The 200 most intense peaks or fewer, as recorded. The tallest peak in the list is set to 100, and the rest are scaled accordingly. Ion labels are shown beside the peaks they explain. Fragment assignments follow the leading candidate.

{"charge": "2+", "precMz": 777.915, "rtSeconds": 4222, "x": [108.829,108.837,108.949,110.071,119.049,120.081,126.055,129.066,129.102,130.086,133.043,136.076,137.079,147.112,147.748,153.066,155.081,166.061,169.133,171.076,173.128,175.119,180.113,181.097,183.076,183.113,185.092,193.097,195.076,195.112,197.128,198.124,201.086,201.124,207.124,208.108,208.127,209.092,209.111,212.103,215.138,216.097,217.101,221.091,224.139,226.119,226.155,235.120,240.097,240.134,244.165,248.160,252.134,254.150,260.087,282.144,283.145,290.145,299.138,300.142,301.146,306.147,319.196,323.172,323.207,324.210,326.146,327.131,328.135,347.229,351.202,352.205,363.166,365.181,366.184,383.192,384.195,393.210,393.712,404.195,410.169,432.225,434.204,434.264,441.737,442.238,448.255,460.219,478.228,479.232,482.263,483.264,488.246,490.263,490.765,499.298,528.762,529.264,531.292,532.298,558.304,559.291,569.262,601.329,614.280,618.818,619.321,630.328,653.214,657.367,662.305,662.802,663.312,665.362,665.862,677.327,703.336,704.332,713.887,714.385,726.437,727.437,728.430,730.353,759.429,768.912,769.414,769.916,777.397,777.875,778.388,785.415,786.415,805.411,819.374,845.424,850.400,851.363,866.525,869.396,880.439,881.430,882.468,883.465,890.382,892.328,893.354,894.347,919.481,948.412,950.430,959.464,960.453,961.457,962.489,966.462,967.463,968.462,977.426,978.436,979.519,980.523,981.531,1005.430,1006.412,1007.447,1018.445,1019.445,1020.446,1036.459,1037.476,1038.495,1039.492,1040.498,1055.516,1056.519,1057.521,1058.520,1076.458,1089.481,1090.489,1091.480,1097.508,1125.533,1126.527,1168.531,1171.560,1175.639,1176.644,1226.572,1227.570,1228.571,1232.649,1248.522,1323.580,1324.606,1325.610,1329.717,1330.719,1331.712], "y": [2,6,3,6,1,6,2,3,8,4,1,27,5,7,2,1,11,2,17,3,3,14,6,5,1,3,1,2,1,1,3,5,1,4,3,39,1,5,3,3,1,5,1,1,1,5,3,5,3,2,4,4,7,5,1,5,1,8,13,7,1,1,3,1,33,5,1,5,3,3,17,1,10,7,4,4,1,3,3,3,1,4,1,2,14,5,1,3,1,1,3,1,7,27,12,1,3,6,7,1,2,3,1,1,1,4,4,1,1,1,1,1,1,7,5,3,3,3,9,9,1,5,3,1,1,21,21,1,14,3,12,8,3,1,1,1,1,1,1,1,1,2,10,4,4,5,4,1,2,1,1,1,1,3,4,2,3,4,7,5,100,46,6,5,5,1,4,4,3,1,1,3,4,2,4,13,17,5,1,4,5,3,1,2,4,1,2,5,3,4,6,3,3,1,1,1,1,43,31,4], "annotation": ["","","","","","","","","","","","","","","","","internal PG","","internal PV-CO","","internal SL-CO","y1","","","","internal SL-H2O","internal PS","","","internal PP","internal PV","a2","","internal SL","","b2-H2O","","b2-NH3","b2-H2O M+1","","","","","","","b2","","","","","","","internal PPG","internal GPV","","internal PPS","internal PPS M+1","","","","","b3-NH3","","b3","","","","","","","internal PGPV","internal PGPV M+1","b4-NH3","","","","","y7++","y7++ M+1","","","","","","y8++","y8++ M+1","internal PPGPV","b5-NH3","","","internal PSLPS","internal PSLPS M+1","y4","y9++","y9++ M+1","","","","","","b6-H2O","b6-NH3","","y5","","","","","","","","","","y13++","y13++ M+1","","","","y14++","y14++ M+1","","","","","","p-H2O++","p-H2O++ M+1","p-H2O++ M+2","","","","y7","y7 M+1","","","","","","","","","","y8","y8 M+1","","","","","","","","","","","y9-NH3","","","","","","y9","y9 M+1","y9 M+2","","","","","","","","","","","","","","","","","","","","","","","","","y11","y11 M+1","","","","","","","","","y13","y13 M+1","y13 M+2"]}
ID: QPPGPVPPPSLPSER (prob. 99%)
PTMs: none
Calculated mass: 1553.8202 Da
Intensity explained: 53%
Source protein: ARF GTPase-activating protein GIT1 (Git1, Q68FF6)
Position in protein: 482-496
Observed mass: 1553.815 Da

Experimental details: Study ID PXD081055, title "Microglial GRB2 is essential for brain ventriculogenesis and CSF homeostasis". In terms of species, the sample is from Mus musculus. Sample details: material: whole brain; genotype: wild type (Grb2 fl/fl control). Enzymatic digestion was performed using trypsin. Acquisition: HCD on Q Exactive Plus.